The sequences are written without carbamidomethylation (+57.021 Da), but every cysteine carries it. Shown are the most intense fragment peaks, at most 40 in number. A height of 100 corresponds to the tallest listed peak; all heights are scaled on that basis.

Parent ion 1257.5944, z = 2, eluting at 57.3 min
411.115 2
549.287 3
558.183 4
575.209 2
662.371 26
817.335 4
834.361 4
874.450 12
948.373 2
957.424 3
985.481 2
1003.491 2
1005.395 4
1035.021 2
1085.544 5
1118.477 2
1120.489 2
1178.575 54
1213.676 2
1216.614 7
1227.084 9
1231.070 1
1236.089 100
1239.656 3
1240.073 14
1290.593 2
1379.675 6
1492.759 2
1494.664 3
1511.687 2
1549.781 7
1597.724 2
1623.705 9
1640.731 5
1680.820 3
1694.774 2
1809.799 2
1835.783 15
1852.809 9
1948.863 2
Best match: [Carbamyl]-DGETFQLMGLYGREPDLSSDIK (more likely than not)
Matched peaks:
1178.575,y(21)^2+
662.371,y(6)
1835.783,b(16)-17
874.450,y(8)
1852.809,b(16)
1623.705,b(14)-17
1216.614,y(11)
1549.781,y(14)
1379.675,y(12)
1085.544,y(19)^2+
1640.731,b(14)
817.335,b(7)-17
1005.395,b(9)-17
834.361,b(7)
1680.820,y(15)
549.287,y(5)
1494.664,b(13)-17
1948.863,b(17)-17
1003.491,y(9)
985.481,y(9)-18
1511.687,b(13)
575.209,b(5)-18
1118.477,b(10)-17
1492.759,y(13)
948.373,b(8)-17
1035.021,y(18)^2+

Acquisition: Organism: Mus musculus. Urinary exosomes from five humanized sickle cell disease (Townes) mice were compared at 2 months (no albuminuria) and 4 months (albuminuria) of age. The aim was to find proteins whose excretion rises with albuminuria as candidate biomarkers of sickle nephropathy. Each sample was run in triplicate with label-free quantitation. Sample details: genotype: humanized sickle cell disease (Townes); material: urinary exosomes. Digestion protease: trypsin. Recorded with CID fragmentation (instrument: LTQ Orbitrap).